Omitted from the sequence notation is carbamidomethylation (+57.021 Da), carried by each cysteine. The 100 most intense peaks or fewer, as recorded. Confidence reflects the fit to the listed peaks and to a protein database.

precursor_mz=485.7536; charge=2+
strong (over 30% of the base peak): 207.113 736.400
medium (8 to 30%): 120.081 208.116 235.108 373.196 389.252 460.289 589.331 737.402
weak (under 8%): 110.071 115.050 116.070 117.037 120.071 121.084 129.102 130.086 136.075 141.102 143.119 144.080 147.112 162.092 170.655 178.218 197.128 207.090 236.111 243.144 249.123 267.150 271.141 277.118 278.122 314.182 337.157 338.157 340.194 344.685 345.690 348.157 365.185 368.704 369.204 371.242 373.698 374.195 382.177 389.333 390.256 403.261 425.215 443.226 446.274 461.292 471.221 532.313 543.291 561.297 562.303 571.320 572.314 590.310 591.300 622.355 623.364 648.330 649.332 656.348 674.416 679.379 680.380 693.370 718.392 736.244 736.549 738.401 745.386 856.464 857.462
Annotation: y1 +K at 147.112, y2 +K[GG] at 389.252, y3 +A at 460.289, y4 +E at 589.331, y5 +F at 736.400, y5++ at 368.704, b2 +SF at 235.108, b3 +F at 382.177, y1-H2O at 129.102, y1-NH3 at 130.086, y2-H2O at 371.242, y4-H2O at 571.320, y5-H2O at 718.392, a2 at 207.113, FE-CO internal at 249.123, FE internal at 277.118, AK[GG] internal at 314.182, FEA internal at 348.157, EAK[GG]-H2O internal at 425.215, EAK[GG] internal at 443.226, immonium F at 120.081, immonium F isotope at 121.084, a2 isotope at 208.116, b2 isotope at 236.111, FE internal isotope at 278.122, y5++ isotope at 369.204, y2 isotope at 390.256, y3 isotope at 461.292, y5 isotope at 737.402, y5 2nd isotope at 738.401
ID: SFFEAK[GG]K, probability 0.99
Modifications: a diglycine remnant of ubiquitin on K6
Theoretical neutral mass: 969.4920 Da
Mass error: +0.7 ppm
Explained intensity: 75%
Order taken from the database: S1-F2

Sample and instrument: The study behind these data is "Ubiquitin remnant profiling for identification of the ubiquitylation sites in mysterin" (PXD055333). Sample from Homo sapiens. The sample: strain: HEK293T; material: cells; genotype: mysterin RING finger and RZ finger mutant (H4014N/H4509A) overexpression; extract: K-ε-GG ubiquitin remnant peptide enrichment. Peptides were generated by digestion with trypsin. These are HCD spectra acquired on Orbitrap Fusion Lumos.